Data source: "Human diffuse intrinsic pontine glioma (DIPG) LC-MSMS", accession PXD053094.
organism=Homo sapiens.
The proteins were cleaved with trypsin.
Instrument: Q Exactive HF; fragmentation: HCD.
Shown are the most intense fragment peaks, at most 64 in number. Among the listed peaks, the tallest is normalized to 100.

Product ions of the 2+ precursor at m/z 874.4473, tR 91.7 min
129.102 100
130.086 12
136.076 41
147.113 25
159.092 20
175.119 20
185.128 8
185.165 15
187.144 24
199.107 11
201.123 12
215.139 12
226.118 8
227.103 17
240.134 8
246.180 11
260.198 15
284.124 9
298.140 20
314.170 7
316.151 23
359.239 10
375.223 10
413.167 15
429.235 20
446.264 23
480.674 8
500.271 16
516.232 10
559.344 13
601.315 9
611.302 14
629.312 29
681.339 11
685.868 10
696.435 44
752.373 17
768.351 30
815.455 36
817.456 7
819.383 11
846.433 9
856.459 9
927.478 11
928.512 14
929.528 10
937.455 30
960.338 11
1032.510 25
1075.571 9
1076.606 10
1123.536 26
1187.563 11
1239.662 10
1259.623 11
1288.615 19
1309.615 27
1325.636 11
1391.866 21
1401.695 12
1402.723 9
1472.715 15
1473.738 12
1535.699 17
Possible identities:
- KFALTMEFVEEYLK (0.90)
Mods: none
Chemical formula: C83H126N16O23S
Mass error: -5.8 ppm
Share of listed intensity explained: 26%
Bond coverage: 9 of 13
Precursor neutral mass: 1746.880 Da
Assignments:
  147.11 y1
  260.20 y2
  681.34 y5
  927.48 y7
  1187.56 y9
  1288.62 y10
  1401.70 y11
  1472.72 y12
  1325.64 b11
  129.10 y1-H2O
  130.09 y1-NH3
  136.08 imm(Y)